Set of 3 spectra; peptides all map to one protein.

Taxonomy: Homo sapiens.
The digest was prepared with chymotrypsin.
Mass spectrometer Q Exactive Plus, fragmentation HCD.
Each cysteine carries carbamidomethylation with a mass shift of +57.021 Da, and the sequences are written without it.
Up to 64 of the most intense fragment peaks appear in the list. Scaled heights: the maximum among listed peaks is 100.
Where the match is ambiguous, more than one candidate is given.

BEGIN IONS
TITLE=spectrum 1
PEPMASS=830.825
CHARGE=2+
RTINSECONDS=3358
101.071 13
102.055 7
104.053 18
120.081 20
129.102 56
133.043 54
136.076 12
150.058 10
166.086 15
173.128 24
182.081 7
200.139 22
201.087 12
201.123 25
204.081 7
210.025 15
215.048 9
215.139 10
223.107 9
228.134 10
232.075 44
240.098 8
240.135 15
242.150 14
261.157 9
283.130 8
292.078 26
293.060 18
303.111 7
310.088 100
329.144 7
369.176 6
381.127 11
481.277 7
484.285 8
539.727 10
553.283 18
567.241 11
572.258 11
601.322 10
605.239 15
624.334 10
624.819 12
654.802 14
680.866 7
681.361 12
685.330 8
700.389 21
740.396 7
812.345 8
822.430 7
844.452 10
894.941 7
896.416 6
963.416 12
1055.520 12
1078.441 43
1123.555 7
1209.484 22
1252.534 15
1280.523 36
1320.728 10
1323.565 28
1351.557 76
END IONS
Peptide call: AEQAERYDDMAACM 0.99
What each peak is:
immonium Q: 101.071
immonium E: 102.055
immonium M: 104.053
immonium C(cam): 133.043
immonium Y: 136.076
y1: 150.058
b2: 201.087
y2-H2O: 292.078
AAC internal: 303.111
y2: 310.088
b3: 329.144
y3: 381.127
b9²⁺: 539.727
b10²⁺: 605.239
b6: 685.330
b8: 963.416
b9: 1078.441
b10: 1209.484
a11: 1252.534
b11: 1280.523
a12: 1323.565
b12: 1351.557

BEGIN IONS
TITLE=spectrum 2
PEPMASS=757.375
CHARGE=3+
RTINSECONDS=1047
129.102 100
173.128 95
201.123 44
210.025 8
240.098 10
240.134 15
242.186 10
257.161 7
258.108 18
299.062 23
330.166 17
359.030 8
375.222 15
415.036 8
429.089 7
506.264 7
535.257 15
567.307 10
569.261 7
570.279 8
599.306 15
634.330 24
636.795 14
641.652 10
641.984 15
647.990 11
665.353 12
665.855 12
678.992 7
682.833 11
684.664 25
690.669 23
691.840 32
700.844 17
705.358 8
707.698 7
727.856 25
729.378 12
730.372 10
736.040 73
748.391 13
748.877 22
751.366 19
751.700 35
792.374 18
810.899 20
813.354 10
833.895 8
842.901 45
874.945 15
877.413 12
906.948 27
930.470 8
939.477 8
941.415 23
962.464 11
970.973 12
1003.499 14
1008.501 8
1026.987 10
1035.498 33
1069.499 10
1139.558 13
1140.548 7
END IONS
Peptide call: SIEQKTEGAEKKQQM[Oxidation]AREY 0.99
What each peak is:
a2: 173.128
b2: 201.123
EQ-H2O internal: 240.098
QK internal: 257.161
EQ internal: 258.108
b3: 330.166
y8²⁺: 535.257
y9-CH4SO²⁺: 567.307
y9²⁺: 599.306
b12²⁺: 665.353
b12²⁺ isotope: 665.855
y17³⁺: 690.669
y12²⁺: 727.856
b13²⁺: 729.378
precursor-CH4SO³⁺: 736.040
precursor-H2O³⁺: 751.366
precursor-NH3³⁺: 751.700
y13²⁺: 792.374
y14-CH4SO²⁺: 810.899
y6: 813.354
y14-H2O²⁺: 833.895
y14²⁺: 842.901
y15-CH4SO²⁺: 874.945
y7-CH4SO: 877.413
y15²⁺: 906.948
y7: 941.415
y16-NH3²⁺: 962.464
y16²⁺: 970.973
y17-CH4SO²⁺: 1003.499
y17-NH3²⁺: 1026.987
y17²⁺: 1035.498
y8: 1069.499

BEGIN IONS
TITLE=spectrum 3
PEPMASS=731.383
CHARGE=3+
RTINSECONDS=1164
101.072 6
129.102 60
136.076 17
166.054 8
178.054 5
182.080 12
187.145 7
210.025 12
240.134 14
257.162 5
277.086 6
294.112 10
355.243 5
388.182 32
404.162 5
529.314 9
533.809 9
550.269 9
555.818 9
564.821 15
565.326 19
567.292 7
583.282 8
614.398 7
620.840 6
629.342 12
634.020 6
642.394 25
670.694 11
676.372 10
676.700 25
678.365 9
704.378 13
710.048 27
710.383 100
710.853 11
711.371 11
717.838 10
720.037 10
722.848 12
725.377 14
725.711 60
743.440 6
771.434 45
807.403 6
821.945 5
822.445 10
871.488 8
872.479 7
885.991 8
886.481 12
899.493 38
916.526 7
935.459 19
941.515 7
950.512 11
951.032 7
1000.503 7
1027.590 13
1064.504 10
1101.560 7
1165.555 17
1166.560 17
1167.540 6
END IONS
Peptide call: RVVSSIEQKTEGAEKKQQM[Oxidation] 0.99
What each peak is:
immonium Q: 101.072
y1: 166.054
y2-NH3: 277.086
y2: 294.112
b3: 355.243
y3-H2O: 404.162
b5: 529.314
y4: 550.269
b10-H2O²⁺: 555.818
b10²⁺: 564.821
b10²⁺ isotope: 565.326
y10²⁺: 583.282
a6: 614.398
b11-NH3²⁺: 620.840
b11²⁺: 629.342
b6: 642.394
y5: 678.365
precursor-CH4SO³⁺: 710.048
precursor-H2O³⁺: 725.377
precursor-NH3³⁺: 725.711
a7: 743.440
b7: 771.434
y6: 807.403
b15²⁺: 821.945
b15²⁺ isotope: 822.445
b16²⁺: 885.991
b8: 899.493
y8: 935.459
b17-NH3²⁺: 941.515
y9-CH4SO: 1000.503
b9: 1027.590
y9: 1064.504
y10-CH4SO: 1101.560
y10: 1165.555
y10 isotope: 1166.560

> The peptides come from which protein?
14-3-3 protein zeta/delta (YWHAZ, P63104).

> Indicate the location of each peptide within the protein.
AEQAERYDDMAACM (13-26), RVVSSIEQKTEGAEKKQQM (60-78), SIEQKTEGAEKKQQMAREY (64-82).

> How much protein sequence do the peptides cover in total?
The sequence coverage is 37 of 245 residues, equal to 15%.